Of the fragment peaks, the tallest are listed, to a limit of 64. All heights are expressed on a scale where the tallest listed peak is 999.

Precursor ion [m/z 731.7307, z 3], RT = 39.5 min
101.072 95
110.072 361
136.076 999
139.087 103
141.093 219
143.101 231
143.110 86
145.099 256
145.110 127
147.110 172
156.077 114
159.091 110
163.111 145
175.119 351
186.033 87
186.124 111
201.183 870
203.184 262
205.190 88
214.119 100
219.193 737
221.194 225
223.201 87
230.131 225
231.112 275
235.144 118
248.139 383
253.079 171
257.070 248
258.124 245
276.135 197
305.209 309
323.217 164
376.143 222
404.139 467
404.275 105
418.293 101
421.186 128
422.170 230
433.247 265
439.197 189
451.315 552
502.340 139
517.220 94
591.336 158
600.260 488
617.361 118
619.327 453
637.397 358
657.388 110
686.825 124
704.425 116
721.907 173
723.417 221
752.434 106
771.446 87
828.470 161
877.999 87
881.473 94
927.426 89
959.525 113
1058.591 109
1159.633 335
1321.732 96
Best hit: QFYVNVEK[iTRAQ8plex]EDWK[iTRAQ8plex]
Reliability: high
Runners-up: nothing close
Mods: an iTRAQ 8-plex tag on K8 and an iTRAQ 8-plex tag on K12
Calculated mass: 2192.1727 Da
Mass error: -1.1 ppm
Share of listed intensity explained: 31%
Cleavages seen: 10 of 11
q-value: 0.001
Residues the ladder does not order: Q1-F2
Assignments:
136.076 → imm Y
451.315 → y(1)
248.139 → a(2)
637.397 → y(2)
258.124 → b(2)-H2O
422.170 → b(3)-NH3
276.135 → b(2)
439.197 → b(3)
721.907 → y(6)++
828.470 → y(8)++
421.186 → b(3)-H2O
959.525 → y(10)++
657.388 → y(5)++
159.091 → imm W
752.434 → y(3)
101.072 → a(1)
881.473 → y(4)
877.999 → y(9)++
771.446 → y(7)++

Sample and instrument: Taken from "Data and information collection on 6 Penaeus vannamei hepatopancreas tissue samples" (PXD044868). Sampled organism(s): Penaeus vannamei. Hepatopancreas protein extraction, iTRAQ labelling of pooled subgroups (3 per group), LC-MS/MS on a Q Exactive HF. Digestion of the proteins employed trypsin. Acquired on Q Exactive HF.